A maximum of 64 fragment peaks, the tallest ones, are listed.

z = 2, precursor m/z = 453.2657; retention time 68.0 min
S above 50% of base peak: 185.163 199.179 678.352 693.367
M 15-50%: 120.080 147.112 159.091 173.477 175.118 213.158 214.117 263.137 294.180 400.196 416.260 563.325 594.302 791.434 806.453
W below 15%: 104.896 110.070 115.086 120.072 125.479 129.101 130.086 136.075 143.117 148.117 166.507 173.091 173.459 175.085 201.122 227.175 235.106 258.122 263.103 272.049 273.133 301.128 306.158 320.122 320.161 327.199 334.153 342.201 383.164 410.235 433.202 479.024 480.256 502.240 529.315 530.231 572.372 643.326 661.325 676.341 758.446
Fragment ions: 147.112 y1, 294.180 y2, 480.256 y3, 594.302 y4, 693.367 y5, 806.453 y6, 213.158 b2, 129.101 y1-H2O, 130.086 y1-NH3, 676.341 y5-NH3, 185.163 a2, 327.199 int IVN, 400.196 int VNW, 120.080 imm F, 159.091 imm W
Top hit: VIVNWFK
Conf.: secure
Mods: none; Elemental formula: C46H68N10O9; Calculated mass: 904.5171 Da; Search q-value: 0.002; Source protein: Heparin cofactor 2 (H4Q32_007683, A0ABQ8MH39); Position in protein: 441-447; Species: Labeo rohita; Stretches of unproven order: none
Likely co-fragmented peptide: LIDFGLAR (2+), giving 175.118 y1, 227.175 b2, 342.201 b3, 416.260 y4, 563.325 y5, 678.352 y6, 791.434 y7

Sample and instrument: The sample was prepared from Labeo rohita. Proteomic comparison of intestine tissue of Labeo rohita (rohu) infected with Aeromonas hydrophila versus PBS-injected controls, sampled 48 hours after challenge. Label-free discovery proteomics on four pooled samples per group, with targeted SRM validation. Sample conditions: material: intestine tissue; treatment: vehicle (PBS injection); time: 48 hours post infection. Digestion protease: trypsin. Recorded with HCD fragmentation (instrument: Orbitrap Fusion).